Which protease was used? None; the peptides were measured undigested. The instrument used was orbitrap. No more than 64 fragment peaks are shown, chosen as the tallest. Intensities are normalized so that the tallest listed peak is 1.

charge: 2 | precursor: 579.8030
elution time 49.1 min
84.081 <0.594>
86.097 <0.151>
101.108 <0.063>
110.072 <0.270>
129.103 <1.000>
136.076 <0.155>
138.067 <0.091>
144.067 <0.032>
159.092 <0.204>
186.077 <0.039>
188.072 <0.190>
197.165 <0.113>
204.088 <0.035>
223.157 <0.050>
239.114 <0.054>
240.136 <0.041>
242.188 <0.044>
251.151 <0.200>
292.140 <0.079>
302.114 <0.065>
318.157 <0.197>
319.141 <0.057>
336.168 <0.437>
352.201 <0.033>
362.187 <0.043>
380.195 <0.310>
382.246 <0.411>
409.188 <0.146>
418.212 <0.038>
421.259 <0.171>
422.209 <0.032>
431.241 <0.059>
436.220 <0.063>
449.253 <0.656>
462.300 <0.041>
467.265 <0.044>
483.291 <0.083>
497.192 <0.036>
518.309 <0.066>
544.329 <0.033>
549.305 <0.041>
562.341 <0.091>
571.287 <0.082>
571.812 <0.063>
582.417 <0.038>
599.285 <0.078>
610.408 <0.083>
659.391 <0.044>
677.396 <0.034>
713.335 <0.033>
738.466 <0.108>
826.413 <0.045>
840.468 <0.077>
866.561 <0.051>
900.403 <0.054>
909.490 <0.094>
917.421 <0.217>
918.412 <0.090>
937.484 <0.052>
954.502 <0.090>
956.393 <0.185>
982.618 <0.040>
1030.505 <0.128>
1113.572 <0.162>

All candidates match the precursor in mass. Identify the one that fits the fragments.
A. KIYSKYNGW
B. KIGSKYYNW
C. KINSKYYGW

B; KIGSKYYNW. Matched b and y ions: 5 for A, 7 for B and 5 for C.

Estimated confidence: very strong
Peak identities: Imm-K-NH3 at 84.081, Imm-L/I at 86.097, a1+ at 101.108, Imm-Y at 136.076, Imm-W at 159.092, b2+ at 242.188, y2-NH3+ at 302.114, y2+ at 319.141, parent-NH3++ at 571.287, b6-H2O+ at 659.391, b6+ at 677.396, b7+ at 840.468, y7-NH3+ at 900.403, y7+ at 917.421, b8-NH3+ at 937.484, b8+ at 954.502, y8+ at 1030.505